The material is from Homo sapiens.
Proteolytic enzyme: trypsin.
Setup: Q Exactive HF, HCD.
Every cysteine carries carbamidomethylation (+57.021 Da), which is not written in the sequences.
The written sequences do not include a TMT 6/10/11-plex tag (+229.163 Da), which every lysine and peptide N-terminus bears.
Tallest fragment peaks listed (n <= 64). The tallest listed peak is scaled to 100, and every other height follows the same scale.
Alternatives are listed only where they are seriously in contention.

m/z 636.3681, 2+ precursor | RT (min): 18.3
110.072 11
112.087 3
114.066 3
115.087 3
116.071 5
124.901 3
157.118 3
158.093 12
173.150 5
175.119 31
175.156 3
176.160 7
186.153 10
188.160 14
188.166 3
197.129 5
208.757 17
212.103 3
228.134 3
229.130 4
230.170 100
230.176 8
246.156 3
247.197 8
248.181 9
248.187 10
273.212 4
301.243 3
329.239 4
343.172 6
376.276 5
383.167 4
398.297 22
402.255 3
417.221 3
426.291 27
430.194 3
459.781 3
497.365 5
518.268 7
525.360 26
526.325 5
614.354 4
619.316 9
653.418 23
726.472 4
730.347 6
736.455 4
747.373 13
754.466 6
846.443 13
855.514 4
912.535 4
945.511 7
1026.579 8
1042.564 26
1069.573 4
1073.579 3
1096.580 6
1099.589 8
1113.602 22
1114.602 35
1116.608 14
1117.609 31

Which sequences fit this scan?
{"PVVQTTGNAR": "99%"}

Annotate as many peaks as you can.
tag ion at 230.170; y1 at 175.119; b2 at 426.291; b3 at 525.360; b4 at 653.418; a2 at 398.297; y7 at 747.373; y8 at 846.443; y1-17 at 158.093; y6 at 619.316; b8 at 1026.579; y9 at 945.511; y5 at 518.268; y3-17 at 343.172; b5 at 754.466; y7-17 at 730.347; a3 at 497.365; a5 at 726.472; b6 at 855.514; y2-17 at 229.130; b7 at 912.535; b5-18 at 736.455; R-17 immonium at 112.087; y2 at 246.156; y4 at 417.221

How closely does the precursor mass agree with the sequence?
Theory gives m/z 636.3671; the error is then +1.6 ppm.

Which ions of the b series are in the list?
b2, b3, b4, b5, b6, b7 and b8.

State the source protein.
Neutral cholesterol ester hydrolase 1 (NCEH1, Q6PIU2), residues 302 to 311.

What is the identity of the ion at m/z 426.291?
m/z 426.291 is identified as b2, representing the first 2 residues (PV), charge 1+.